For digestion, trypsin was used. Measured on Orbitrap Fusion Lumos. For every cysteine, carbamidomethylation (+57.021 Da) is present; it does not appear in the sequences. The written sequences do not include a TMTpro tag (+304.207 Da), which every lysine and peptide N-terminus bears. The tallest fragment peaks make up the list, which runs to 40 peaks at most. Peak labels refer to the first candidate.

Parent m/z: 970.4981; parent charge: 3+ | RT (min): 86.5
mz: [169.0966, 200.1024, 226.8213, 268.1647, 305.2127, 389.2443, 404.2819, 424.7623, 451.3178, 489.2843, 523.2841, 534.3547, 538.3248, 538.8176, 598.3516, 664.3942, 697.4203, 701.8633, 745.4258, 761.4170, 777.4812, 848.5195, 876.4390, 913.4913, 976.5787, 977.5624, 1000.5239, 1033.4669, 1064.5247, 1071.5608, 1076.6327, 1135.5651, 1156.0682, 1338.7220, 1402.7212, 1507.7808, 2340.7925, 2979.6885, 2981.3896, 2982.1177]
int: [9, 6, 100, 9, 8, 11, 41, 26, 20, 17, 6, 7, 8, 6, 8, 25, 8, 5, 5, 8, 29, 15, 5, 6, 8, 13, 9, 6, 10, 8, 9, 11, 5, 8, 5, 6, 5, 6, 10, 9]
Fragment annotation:
ion	m/z
y1	451.3178
y2	598.3516
y3	761.4170
y4	876.4390
y6	1064.5247
y7	1135.5651
y10	1402.7212
y10(2+)	701.8633
b1	404.2819
b3	664.3942
b4	777.4812
b5	848.5195
b6	977.5624
b7	1076.6327
b11	1507.7808
y2-CH4SO	534.3547
y3-CH4SO	697.4203
y5-CH4SO	913.4913
y6-CH4SO	1000.5239
y7-CH4SO	1071.5608
y10-CH4SO	1338.7220
internal AP	169.0966
internal PAV	268.1647
intact tag	305.2127
Sequence: VPYIAQ[Deamidated]VMNDAPAVASTDYM[Oxidation]K (near certain)
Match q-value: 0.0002 | Stretches of unproven order: P2-Y3, M8-A11, P12-V14, S16-T17